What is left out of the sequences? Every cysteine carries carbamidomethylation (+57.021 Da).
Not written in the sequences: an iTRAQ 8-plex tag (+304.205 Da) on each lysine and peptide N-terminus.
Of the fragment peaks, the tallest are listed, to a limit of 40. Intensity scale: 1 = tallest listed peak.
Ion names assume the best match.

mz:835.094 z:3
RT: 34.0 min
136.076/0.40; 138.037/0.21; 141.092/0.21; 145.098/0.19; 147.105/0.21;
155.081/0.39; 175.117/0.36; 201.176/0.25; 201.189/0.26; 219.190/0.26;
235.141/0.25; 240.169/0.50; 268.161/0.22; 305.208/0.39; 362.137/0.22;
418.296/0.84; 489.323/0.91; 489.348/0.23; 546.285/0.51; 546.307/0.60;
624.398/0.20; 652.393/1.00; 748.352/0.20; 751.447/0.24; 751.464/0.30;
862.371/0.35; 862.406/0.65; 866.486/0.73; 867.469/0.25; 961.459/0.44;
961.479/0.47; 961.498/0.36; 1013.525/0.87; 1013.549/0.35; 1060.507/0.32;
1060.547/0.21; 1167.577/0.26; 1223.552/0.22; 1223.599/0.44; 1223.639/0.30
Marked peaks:
175.117: y1
546.307: y5
748.352: y7
862.406: y8
961.479: y9
1060.547: y10
1223.599: y11
418.296: b1
652.393: b3
751.464: b4
866.486: b5
1013.525: b6
624.398: a3
155.081: internal PG
362.137: internal VDM(ox)
136.076: Imm-Y
ID: IAYVDM(ox)PGIYVVNSDGSNLR (99%)
PTMs: oxidation on M6; Elemental formula: C103[13C]7H175N28[15N]O35S; Bonds covered: 12 of 19; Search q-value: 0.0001; Order taken from the database: A2-Y3, P7-I9, S14-D15, G16-L19

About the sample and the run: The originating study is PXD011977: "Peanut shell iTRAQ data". organism=Arachis hypogaea. Experimental condition: run type: fraction series; material: shell; extract: high-pH reversed-phase peptide fraction; itraq channels: mixed treatment conditions. The peptides come from proteins digested with trypsin. The instrument was TripleTOF 5600.